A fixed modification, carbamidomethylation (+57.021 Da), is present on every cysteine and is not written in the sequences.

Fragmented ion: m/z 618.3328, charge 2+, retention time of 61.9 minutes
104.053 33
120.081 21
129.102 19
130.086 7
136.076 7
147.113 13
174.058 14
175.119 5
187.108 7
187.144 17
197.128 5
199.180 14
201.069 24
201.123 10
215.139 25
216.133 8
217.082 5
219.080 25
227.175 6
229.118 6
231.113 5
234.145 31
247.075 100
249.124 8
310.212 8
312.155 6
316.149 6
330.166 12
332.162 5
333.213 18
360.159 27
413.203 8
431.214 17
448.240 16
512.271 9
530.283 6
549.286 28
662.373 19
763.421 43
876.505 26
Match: MDILTLTDVSK
Match confidence: confident
Also possible: none found
Mods: none; Theoretical neutral mass: 1234.6479 Da; Error: +2.6 ppm; Share of listed intensity explained: 83%; Order taken from the database: M1-D2
Fragment matches: imm(M) = 104.053; y1-H2O = 129.102; y1-NH3 = 130.086; y1 = 147.113; int(VS) = 187.108; int(LT-CO) = 187.144; int(LT-H2O) = 197.128; int(IL-CO) = 199.180; int(DI-CO) = 201.123; int(LT) = 215.139; y2-H2O = 216.133; int(TD) = 217.082; a2 = 219.080; int(IL) = 227.175; int(DI) = 229.118; y2 = 234.145; b2 = 247.075; int(LTD-H2O) = 312.155; int(TDV) = 316.149; int(LTD) = 330.166; a3 = 332.162; y3 = 333.213; b3 = 360.159; y4-NH3 = 431.214; y4 = 448.240; y5 = 549.286; y6 = 662.373; y7 = 763.421; y8 = 876.505

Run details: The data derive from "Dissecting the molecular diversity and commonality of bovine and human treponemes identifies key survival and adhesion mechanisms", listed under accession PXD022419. Conditions of this sample: material: cell pellet. Cleaved with trypsin. Instrument: Q Exactive.